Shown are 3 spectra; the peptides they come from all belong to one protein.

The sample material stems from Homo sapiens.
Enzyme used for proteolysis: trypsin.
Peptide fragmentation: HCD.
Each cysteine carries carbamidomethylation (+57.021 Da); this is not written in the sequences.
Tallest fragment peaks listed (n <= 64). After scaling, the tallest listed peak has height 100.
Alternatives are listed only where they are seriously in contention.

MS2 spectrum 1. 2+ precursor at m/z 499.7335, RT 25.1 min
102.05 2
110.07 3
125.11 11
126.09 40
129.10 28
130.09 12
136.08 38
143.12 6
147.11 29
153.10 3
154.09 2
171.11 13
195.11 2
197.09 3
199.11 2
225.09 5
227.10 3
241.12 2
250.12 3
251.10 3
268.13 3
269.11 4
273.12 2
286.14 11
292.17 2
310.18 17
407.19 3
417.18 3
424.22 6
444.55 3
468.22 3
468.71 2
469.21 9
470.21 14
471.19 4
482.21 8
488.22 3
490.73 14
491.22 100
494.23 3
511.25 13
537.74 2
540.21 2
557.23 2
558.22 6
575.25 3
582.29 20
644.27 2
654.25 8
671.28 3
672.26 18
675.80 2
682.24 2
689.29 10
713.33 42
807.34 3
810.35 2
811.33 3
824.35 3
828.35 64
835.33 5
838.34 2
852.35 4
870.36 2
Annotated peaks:
| m/z | ion |
|---|---|
| 147.11 | y1+ |
| 310.18 | y2+ |
| 424.22 | y3+ |
| 511.25 | y4+ |
| 582.29 | y5+ |
| 713.33 | y6+ |
| 828.35 | y7+ |
| 171.11 | b1+ |
| 286.14 | b2+ |
| 417.18 | b3+ |
| 488.22 | b4+ |
| 575.25 | b5+ |
| 689.29 | b6+ |
| 852.35 | b7+ |
| 129.10 | y1-H2O+ |
| 130.09 | y1-NH3+ |
| 292.17 | y2-H2O+ |
| 407.19 | y3-NH3+ |
| 494.23 | y4-NH3+ |
| 810.35 | y7-H2O+ |
| 811.33 | y7-NH3+ |
| 268.13 | b2-H2O+ |
| 269.11 | b2-NH3+ |
| 471.19 | b4-NH3+ |
| 557.23 | b5-H2O+ |
| 558.22 | b5-NH3+ |
| 671.28 | b6-H2O+ |
| 672.26 | b6-NH3+ |
| 835.33 | b7-NH3+ |
| 143.12 | a1+ |
| 824.35 | a7+ |
| 490.73 | parent-H2O++ |
| 491.22 | parent-NH3++ |
| 273.12 | ASN internal |
| 136.08 | imm. Y |
Sequence: (ac)-KDMASNYK, very high

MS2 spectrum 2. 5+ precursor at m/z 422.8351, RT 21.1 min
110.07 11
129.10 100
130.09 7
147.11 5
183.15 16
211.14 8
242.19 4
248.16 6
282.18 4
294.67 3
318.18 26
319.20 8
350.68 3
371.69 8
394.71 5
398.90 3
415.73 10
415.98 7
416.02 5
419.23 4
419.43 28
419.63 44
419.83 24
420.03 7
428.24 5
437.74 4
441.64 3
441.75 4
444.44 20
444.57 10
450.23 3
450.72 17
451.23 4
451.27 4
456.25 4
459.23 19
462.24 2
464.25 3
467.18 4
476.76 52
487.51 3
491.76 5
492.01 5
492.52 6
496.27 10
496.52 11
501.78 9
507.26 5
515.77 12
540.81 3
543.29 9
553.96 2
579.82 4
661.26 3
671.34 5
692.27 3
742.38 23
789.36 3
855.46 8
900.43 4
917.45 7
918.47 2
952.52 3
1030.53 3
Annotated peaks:
| m/z | ion |
|---|---|
| 147.11 | y1+ |
| 248.16 | y2+ |
| 319.20 | y3+ |
| 456.25 | y4+ |
| 543.29 | y5+ |
| 671.34 | y6+ |
| 742.38 | y7+ |
| 371.69 | y7++ |
| 855.46 | y8+ |
| 428.24 | y8++ |
| 952.52 | y9+ |
| 476.76 | y9++ |
| 318.18 | y9+++ |
| 540.81 | y10++ |
| 553.96 | y15+++ |
| 129.10 | b2++ |
| 451.27 | b4+ |
| 294.67 | b5++ |
| 394.71 | b7++ |
| 917.45 | b8+ |
| 459.23 | b8++ |
| 1030.53 | b9+ |
| 515.77 | b9++ |
| 579.82 | b10++ |
| 419.23 | b11+++ |
| 130.09 | y1-NH3+ |
| 918.47 | y17-H2O++ |
| 350.68 | b6-NH3++ |
| 900.43 | b8-NH3+ |
| 450.23 | b8-H2O++ |
| 450.72 | b8-NH3++ |
| 507.26 | b9-NH3++ |
| 419.43 | parent-NH3^5 |
| 183.15 | PL-CO internal |
| 211.14 | PL internal |
| 242.19 | IK internal |
| 282.18 | PLA internal |
| 467.18 | HEAE internal |
| 110.07 | imm. H |
| 419.63 | parent-NH3^5 M+1 |
| 419.83 | parent-NH3^5 M+2 |
| 420.03 | parent-NH3^5 M+3 |
Sequence: KKGHHEAEIKPLAQSHATK, very high

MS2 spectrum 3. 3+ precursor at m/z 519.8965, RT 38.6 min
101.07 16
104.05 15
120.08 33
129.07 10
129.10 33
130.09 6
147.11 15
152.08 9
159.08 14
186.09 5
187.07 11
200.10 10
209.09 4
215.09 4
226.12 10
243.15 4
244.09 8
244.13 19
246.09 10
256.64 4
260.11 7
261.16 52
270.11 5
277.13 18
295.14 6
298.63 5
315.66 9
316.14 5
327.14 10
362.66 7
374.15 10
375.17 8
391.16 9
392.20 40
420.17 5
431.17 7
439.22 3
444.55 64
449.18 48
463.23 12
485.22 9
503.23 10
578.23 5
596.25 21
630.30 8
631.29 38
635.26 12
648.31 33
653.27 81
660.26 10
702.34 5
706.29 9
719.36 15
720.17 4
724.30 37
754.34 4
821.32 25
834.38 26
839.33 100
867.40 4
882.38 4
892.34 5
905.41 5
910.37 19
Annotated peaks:
| m/z | ion |
|---|---|
| 147.11 | y1+ |
| 261.16 | y2+ |
| 392.20 | y3+ |
| 463.23 | y4+ |
| 648.31 | y6+ |
| 719.36 | y7+ |
| 834.38 | y8+ |
| 905.41 | y9+ |
| 277.13 | b2+ |
| 449.18 | b4+ |
| 596.25 | b5+ |
| 298.63 | b5++ |
| 653.27 | b6+ |
| 327.14 | b6++ |
| 724.30 | b7+ |
| 362.66 | b7++ |
| 839.33 | b8+ |
| 420.17 | b8++ |
| 910.37 | b9+ |
| 706.29 | b14++ |
| 129.10 | y1-H2O+ |
| 130.09 | y1-NH3+ |
| 243.15 | y2-H2O+ |
| 244.13 | y2-NH3+ |
| 375.17 | y3-NH3+ |
| 503.23 | y5-NH3+ |
| 631.29 | y6-NH3+ |
| 316.14 | b3-H2O+ |
| 431.17 | b4-H2O+ |
| 578.23 | b5-H2O+ |
| 635.26 | b6-H2O+ |
| 821.32 | b8-H2O+ |
| 152.08 | a1+ |
| 129.07 | GA internal |
| 159.08 | AD-CO internal |
| 186.09 | QG internal |
| 187.07 | AD internal |
| 200.10 | AQ internal |
| 244.09 | GAD internal |
| 246.09 | MN internal |
| 260.11 | GAM internal |
| 270.11 | PGD internal |
| 374.15 | GAMN internal |
| 391.16 | DFGA internal |
| 101.07 | imm. Q |
| 104.05 | imm. M |
| 120.08 | imm. F |
Sequence: (ac)-HPGDFGADAQGAMNK, very high

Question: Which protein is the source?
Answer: Myoglobin (MB, P02144).

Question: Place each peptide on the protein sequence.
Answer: KKGHHEAEIKPLAQSHATK (79-97), HPGDFGADAQGAMNK (120-134), KDMASNYK (141-148).

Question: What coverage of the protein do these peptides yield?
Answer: The peptides cover 42 of the 154 residues, i.e. 27%.